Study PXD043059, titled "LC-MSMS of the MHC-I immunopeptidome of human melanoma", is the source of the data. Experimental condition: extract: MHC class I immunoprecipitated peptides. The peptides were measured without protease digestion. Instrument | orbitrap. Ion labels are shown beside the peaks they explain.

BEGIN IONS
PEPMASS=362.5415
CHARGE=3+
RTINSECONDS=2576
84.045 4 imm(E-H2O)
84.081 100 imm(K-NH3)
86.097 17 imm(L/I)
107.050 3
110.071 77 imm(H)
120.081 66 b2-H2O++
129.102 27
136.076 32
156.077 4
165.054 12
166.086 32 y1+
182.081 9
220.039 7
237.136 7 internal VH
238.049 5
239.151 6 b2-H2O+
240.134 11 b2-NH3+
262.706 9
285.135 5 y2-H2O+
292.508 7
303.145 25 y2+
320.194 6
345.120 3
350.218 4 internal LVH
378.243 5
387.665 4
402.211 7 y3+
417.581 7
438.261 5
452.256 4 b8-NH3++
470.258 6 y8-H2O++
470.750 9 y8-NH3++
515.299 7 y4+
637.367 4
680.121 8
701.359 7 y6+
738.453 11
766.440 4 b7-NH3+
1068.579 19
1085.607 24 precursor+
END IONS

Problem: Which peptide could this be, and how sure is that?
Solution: KQKGELVHF
Assignment confidence: almost certain

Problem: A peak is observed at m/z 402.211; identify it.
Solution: The ion observed at m/z 402.211 is y3+. It represents the last 3 residues (VHF), charge 1+.

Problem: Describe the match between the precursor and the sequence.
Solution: With a calculated m/z of 362.5416, the error comes to -0.2 ppm.